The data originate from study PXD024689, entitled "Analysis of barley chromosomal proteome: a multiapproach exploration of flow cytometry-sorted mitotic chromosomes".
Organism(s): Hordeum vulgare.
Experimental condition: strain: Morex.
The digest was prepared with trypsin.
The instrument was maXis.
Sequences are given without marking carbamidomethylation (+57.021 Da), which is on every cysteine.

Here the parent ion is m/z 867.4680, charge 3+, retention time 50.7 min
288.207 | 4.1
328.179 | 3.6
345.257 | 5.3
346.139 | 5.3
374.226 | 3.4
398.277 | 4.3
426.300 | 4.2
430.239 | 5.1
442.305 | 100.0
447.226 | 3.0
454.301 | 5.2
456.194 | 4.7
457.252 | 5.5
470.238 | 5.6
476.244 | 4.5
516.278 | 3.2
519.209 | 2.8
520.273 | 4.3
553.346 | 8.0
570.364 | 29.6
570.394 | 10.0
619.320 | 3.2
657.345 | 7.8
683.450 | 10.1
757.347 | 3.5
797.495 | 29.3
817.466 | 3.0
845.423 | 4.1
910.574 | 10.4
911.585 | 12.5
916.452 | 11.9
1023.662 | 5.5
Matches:
* KYDLHSTAPFQSSDILNLQPVVK (highly likely, 90%)
Modified residues: none | Measured neutral mass: 2599.382 Da
Identified fragments:
288.207 | 4.1 [n/a]
328.179 | 3.6 [n/a]
345.257 | 5.3 [y3]
346.139 | 5.3 [n/a]
374.226 | 3.4 [n/a]
398.277 | 4.3 [n/a]
426.300 | 4.2 [n/a]
430.239 | 5.1 [n/a]
442.305 | 100.0 [y4]
447.226 | 3.0 [n/a]
454.301 | 5.2 [n/a]
456.194 | 4.7 [n/a]
457.252 | 5.5 [n/a]
470.238 | 5.6 [n/a]
476.244 | 4.5 [n/a]
516.278 | 3.2 [n/a]
519.209 | 2.8 [n/a]
520.273 | 4.3 [b4]
553.346 | 8.0 [y5-NH3]
570.364 | 29.6 [y5]
570.394 | 10.0 [n/a]
619.320 | 3.2 [n/a]
657.345 | 7.8 [b5]
683.450 | 10.1 [y6]
757.347 | 3.5 [n/a]
797.495 | 29.3 [y7]
817.466 | 3.0 [n/a]
845.423 | 4.1 [b7]
910.574 | 10.4 [y8]
911.585 | 12.5 [n/a]
916.452 | 11.9 [b8]
1023.662 | 5.5 [y9]